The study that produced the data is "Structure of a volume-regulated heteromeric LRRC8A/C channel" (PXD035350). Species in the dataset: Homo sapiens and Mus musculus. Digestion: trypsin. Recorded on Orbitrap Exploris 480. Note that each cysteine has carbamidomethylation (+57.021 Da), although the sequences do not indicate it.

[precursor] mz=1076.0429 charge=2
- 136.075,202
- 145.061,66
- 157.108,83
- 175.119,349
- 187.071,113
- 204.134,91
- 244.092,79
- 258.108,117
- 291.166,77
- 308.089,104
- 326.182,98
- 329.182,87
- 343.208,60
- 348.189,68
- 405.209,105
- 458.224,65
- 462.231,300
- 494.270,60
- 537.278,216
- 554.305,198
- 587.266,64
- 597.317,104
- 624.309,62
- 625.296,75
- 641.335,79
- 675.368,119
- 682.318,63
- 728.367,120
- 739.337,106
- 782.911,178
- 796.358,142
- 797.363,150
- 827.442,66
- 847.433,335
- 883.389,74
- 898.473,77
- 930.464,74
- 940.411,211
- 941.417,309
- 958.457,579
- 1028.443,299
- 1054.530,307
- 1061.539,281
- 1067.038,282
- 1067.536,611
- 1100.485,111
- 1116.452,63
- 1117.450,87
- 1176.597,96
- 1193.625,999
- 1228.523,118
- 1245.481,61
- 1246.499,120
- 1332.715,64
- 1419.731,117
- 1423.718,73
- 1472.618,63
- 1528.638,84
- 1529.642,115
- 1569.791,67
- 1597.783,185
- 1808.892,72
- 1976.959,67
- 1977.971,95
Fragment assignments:
  175.12 y1
  343.21 y3
  554.31 y6
  641.34 y7
  728.37 y8
  827.44 y9
  898.47 y10
  1193.63 y13
  597.32 y13 2+
  675.37 y14 2+
  782.91 y16 2+
  847.43 y17 2+
  329.18 b3
  458.22 b4
  587.27 b5
  958.46 b8
  1423.72 b13
  1597.78 b15
  1976.96 b20
  157.11 y1-H2O
  326.18 y3-NH3
  537.28 y6-NH3
  624.31 y7-NH3
  1176.60 y13-NH3
  1419.73 y15-NH3
  930.46 a8
  1569.79 a15
  1067.04 precursor-H2O 2+
  1067.54 precursor-NH3 2+
  258.11 internal QE
  1977.97 b20 M+1
First choice: SLQEEQSRPPTAVSSPGGPAR - 99%
PTMs: none; Precursor mass error: -0.2 ppm; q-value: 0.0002; Source protein: Kanadaptin (SLC4A1AP, Q9BWU0); Measured neutral mass: 2150.071 Da
Likely also present: GGSGGSHGGGSGFGGESGGSYGGGEEASGSGGGYGGGSGK/3 at m/z 1075.10, with y2 204.13, y3 291.17, y4 348.19, y5 405.21, y6 462.23, y7 625.30, y8 682.32, y9 739.34, y10 796.36, y11 883.39, y12 940.41, b16 1245.48